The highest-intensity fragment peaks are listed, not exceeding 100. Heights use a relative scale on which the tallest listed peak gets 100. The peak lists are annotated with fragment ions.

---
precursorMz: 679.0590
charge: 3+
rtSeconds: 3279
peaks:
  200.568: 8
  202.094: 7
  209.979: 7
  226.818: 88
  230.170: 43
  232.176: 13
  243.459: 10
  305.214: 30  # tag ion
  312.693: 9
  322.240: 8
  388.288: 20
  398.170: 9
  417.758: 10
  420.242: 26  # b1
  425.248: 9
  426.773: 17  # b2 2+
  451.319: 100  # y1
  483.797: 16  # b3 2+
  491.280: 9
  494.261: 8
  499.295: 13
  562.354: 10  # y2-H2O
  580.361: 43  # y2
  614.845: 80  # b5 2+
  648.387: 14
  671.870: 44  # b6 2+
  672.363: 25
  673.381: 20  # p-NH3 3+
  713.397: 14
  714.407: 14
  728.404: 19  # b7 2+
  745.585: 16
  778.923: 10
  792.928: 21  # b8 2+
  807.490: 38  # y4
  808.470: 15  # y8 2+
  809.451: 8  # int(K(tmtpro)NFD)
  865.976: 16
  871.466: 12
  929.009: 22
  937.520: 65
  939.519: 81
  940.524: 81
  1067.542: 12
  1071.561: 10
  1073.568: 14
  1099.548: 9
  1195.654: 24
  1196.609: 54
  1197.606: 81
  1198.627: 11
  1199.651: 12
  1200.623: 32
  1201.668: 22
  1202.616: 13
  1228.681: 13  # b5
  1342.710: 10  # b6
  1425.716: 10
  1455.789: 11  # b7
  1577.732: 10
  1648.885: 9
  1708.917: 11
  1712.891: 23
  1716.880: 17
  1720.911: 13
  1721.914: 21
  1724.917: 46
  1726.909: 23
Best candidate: (tmtpro)-DK(tmtpro)NFDNIQ(deam)K(tmtpro) - very strong
Chemical formula: C72[13C]21H150N16[15N]6O27; Calculated monoisotopic mass: 2034.1567 Da; Precursor mass error: -0.8 ppm; Share of listed intensity explained: 32%; Bonds covered: 7 of 8; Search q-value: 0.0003; Measured neutral mass: 2034.155 Da; Residues whose order the peaks leave open: F4-D5

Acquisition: The protease here was trypsin. MS/MS acquired on Orbitrap Fusion Lumos.